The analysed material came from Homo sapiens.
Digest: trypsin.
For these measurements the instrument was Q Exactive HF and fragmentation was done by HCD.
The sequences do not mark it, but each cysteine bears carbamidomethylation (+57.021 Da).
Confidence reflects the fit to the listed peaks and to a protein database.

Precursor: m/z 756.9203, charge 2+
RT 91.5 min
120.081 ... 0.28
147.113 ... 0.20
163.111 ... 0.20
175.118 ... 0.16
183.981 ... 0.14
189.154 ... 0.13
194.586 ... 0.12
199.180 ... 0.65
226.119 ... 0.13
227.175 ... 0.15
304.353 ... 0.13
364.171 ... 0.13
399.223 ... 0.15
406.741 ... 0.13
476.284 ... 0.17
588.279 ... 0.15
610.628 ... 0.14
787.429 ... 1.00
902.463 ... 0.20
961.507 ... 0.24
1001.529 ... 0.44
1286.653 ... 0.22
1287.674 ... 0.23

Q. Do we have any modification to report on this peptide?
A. No modification to report.

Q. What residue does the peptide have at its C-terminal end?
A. Residue: arginine (R).

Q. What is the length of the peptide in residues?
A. Length: 14 residues.

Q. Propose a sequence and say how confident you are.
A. ILDGIVDPVDSTLR
Match confidence: 99%

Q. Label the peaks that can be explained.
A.
m/z 175.12: y1
m/z 199.18: a2
m/z 227.18: b2
m/z 399.22: b4
m/z 476.28: y4
m/z 787.43: y7
m/z 902.46: y8
m/z 1001.53: y9
m/z 1286.65: y12

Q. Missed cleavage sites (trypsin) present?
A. The peptide contains none.

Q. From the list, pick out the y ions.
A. y1, y4, y7, y8, y9 and y12.

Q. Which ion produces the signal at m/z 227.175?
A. What appears at m/z 227.175 is b2, namely the first 2 residues (IL), charge 1+.

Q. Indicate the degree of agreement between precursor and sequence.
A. Theoretical m/z 756.9170; mass error +4.3 ppm.